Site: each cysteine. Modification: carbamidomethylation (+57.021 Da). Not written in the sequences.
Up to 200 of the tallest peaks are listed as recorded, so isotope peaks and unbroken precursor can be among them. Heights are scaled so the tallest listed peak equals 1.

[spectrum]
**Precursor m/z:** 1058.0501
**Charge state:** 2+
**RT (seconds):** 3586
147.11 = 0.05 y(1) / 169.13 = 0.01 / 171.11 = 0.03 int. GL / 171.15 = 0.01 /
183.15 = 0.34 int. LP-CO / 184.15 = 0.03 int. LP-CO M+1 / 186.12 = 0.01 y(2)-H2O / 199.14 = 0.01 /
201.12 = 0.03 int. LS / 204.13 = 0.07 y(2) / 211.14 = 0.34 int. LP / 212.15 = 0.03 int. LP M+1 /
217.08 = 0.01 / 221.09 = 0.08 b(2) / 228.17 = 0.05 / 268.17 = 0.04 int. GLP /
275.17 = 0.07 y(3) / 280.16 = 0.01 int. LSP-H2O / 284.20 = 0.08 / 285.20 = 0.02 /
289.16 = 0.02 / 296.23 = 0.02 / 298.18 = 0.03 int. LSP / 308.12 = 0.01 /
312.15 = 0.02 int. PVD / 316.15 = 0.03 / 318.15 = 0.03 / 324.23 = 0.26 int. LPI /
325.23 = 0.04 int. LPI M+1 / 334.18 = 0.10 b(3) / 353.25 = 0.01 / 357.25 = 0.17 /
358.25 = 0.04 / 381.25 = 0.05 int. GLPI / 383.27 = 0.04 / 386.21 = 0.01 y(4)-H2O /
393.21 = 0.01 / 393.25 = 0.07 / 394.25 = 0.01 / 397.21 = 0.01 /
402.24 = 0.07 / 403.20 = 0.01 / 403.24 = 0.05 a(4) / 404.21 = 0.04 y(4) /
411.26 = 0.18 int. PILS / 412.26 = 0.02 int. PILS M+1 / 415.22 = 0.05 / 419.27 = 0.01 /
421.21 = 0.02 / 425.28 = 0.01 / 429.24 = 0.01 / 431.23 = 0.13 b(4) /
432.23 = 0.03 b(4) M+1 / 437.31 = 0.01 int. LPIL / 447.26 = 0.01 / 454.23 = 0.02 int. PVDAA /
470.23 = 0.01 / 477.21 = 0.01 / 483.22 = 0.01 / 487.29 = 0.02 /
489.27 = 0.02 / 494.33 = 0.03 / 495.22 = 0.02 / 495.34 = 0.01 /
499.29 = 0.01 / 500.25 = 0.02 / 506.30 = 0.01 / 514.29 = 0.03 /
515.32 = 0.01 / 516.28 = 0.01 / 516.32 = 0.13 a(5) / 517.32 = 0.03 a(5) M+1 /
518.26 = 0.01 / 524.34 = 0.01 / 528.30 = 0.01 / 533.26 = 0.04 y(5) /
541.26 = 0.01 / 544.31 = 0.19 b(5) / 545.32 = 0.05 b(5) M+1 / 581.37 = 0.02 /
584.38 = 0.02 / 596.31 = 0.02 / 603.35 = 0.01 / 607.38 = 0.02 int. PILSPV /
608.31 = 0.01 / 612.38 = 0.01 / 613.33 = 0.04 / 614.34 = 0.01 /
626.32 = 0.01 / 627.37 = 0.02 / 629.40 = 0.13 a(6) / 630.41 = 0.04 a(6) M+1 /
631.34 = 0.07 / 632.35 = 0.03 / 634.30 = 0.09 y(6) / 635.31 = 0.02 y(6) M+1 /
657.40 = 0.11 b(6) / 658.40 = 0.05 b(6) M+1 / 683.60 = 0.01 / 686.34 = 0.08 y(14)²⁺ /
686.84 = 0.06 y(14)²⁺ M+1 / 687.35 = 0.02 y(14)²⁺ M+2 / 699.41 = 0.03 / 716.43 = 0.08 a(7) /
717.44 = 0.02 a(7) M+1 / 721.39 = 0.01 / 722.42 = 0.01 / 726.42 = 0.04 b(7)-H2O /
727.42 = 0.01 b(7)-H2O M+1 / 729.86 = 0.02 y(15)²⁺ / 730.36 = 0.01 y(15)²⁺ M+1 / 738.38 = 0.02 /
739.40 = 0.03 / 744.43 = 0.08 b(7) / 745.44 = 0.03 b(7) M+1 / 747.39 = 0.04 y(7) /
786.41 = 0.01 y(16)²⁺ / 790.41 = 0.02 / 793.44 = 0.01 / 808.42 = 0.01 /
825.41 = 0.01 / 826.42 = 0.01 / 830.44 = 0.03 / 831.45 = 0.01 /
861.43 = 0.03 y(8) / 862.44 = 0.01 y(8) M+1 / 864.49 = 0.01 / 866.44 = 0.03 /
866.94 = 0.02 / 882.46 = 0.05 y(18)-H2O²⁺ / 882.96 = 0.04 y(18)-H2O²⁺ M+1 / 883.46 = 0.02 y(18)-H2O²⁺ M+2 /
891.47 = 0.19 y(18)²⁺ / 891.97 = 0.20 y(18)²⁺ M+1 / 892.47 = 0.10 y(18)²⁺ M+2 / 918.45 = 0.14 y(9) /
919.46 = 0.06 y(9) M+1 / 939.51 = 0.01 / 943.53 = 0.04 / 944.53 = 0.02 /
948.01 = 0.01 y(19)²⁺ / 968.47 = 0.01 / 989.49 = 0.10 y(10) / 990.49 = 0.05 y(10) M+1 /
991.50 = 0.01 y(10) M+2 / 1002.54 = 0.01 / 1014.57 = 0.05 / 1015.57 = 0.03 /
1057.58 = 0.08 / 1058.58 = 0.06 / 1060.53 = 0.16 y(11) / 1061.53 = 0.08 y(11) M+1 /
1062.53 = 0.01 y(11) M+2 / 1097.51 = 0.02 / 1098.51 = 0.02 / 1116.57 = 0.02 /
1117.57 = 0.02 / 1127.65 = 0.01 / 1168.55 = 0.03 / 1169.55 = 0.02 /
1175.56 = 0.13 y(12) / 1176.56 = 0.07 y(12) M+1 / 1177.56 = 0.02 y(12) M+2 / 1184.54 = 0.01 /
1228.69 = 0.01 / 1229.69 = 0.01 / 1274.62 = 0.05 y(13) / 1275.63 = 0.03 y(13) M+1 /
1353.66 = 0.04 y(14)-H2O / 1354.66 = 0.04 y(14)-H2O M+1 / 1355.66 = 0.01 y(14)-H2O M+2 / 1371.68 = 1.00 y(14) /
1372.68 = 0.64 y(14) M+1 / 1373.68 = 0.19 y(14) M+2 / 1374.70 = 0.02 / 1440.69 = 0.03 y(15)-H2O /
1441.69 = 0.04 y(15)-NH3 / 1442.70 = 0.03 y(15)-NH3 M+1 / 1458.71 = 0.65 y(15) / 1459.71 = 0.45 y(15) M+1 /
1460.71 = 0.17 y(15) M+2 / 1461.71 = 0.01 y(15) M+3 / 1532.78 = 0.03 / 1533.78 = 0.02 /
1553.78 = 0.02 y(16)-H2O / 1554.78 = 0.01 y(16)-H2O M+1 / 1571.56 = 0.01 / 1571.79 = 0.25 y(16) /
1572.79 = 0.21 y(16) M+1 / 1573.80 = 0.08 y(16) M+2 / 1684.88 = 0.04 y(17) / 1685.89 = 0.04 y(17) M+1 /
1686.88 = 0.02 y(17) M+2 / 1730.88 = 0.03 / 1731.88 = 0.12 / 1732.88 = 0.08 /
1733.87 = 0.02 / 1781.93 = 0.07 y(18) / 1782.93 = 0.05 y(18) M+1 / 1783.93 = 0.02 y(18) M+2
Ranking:
- YGLPILSPVDAAGNLTEEAGK (0.99)
Modified residues: none
Bond coverage: 19 of 20
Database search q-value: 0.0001
Protein: Isoleucine--tRNA ligase (ileS, P73505)
Residues: 357-377
Species: Synechocystis sp.
Precursor neutral mass: 2114.086 Da

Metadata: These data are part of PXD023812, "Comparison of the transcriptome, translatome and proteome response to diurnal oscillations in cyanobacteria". In terms of species, the sample is from Synechocystis sp. PCC 6803 substr. GT-I. The sample: strain: PCC 6803 substrain GT-I; material: cells; medium: BG-11; setting: turbidostat photobioreactor, artificial day-night light regime, 7% CO2. Digestion enzyme: trypsin. Measured on Q Exactive HF (HCD).